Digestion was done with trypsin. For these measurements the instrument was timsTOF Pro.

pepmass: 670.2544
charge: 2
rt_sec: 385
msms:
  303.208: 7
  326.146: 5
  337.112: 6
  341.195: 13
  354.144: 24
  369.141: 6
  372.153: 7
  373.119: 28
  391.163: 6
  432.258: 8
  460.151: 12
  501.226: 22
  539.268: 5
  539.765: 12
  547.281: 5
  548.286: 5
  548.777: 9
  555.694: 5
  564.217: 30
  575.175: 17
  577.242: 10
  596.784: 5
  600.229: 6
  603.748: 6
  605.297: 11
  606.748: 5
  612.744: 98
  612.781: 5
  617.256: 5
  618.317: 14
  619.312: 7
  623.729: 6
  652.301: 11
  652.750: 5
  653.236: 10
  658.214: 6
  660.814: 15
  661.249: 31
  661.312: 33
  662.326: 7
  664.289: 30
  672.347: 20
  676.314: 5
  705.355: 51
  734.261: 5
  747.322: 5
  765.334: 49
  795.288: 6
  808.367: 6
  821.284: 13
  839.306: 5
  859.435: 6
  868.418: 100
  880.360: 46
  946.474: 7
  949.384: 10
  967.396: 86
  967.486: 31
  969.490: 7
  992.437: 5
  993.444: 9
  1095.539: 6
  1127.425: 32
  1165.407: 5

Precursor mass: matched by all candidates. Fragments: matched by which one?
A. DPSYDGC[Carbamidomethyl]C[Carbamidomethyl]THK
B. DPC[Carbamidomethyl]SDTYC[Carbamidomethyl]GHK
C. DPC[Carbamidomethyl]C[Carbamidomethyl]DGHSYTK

The answer is B.

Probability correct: 99%
Peak assignments: 341.195: y3; 373.119: b3; 460.151: b4; 501.226: y4; 564.217: y9^2; 575.175: b5; 612.744: y10^2; 658.214: b6-H2O; 661.249: p-H2O^2; 664.289: y5; 747.322: y6-H2O; 765.334: y6; 821.284: b7-H2O; 880.360: y7; 949.384: y8-H2O; 967.396: y8; 1127.425: y9